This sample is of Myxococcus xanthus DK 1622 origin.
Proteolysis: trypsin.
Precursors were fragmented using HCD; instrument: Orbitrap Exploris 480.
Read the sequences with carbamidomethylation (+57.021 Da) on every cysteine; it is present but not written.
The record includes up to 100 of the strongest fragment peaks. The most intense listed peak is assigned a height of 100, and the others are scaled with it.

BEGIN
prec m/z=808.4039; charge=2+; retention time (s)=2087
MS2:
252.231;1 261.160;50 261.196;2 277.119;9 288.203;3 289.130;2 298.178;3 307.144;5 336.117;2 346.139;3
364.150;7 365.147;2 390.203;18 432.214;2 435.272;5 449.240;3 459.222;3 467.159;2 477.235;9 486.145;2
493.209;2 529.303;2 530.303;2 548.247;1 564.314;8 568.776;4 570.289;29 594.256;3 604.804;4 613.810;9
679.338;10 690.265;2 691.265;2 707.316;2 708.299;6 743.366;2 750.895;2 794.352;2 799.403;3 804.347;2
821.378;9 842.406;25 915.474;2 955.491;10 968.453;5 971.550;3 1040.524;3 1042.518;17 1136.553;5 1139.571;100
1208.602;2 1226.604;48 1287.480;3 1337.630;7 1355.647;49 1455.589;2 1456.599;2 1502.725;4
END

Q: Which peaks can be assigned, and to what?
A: 261.160 -> b2+, 277.119 -> internal-FE, 288.203 -> y2+, 298.178 -> internal-PSL, 346.139 -> internal-FES-H2O, 364.150 -> internal-FES, 390.203 -> b3+, 435.272 -> y3+, 449.240 -> a4+, 459.222 -> b4-H2O+, 477.235 -> b4+, 564.314 -> y4+, 570.289 -> y9++, 604.804 -> y10-H2O++, 613.810 -> y10++, 679.338 -> y5+, 799.403 -> parent-H2O++, 842.406 -> y6+, 955.491 -> y7+, 1042.518 -> y8+, 1139.571 -> y9+, 1208.602 -> y10-H2O+, 1226.604 -> y10+, 1337.630 -> y11-H2O+, 1355.647 -> y11+, 1502.725 -> y12+

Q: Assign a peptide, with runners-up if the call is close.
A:
1) LFESPSLYDEFLR, probability 99%

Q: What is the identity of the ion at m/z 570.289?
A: The peak at m/z 570.289 belongs to y9++, i.e. the last 9 residues (PSLYDEFLR), charge 2+.

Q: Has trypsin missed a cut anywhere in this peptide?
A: Zero.

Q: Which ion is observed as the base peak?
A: Assignment for m/z 1139.571: y9+, i.e. the last 9 residues (PSLYDEFLR), charge 1+.

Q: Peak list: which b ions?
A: b2, b3 and b4.